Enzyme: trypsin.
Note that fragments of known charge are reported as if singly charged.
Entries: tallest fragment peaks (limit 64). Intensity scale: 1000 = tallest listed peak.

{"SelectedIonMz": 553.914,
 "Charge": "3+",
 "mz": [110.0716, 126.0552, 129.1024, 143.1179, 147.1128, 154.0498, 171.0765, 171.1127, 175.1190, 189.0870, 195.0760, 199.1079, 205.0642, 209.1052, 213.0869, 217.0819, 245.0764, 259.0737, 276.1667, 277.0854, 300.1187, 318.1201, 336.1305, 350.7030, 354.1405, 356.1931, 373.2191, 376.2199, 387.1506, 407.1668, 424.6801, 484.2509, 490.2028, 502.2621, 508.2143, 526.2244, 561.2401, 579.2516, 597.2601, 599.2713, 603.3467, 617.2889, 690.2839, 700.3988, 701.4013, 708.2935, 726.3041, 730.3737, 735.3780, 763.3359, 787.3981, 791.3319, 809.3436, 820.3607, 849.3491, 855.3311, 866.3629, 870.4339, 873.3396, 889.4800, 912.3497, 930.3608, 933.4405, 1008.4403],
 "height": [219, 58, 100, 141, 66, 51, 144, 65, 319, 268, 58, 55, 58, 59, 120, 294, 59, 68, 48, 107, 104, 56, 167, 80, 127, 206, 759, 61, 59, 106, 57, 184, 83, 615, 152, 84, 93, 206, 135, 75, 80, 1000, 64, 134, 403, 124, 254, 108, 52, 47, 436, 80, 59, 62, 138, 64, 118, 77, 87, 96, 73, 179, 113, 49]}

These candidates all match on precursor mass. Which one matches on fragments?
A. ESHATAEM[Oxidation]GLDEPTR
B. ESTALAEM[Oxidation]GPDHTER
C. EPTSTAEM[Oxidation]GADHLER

Option: A; peptide: ESHATAEM[Oxidation]GLDEPTR.

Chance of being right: 99%
Ion assignments:
110.0716	H immonium
143.1179	internal GL-CO
171.1127	internal GL
175.1190	y1
189.0870	a2
199.1079	internal PT
205.0642	internal M[Oxidation]G
209.1052	internal HA
217.0819	b2
245.0764	internal DE
259.0737	internal EM[Oxidation]-H2O
276.1667	y2
277.0854	internal EM[Oxidation]
336.1305	b3-H2O
354.1405	b3
356.1931	y3-NH3
373.2191	y3
407.1668	b4-H2O
484.2509	y4-H2O
502.2621	y4
508.2143	b5-H2O
526.2244	b5
579.2516	b6-H2O
597.2601	b6
617.2889	y5
708.2935	b7-H2O
726.3041	b7
730.3737	y6
787.3981	y7
809.3436	b8-CH4SO
855.3311	b8-H2O
866.3629	b9-CH4SO
870.4339	y8-CH4SO
873.3396	b8
912.3497	b9-H2O
930.3608	b9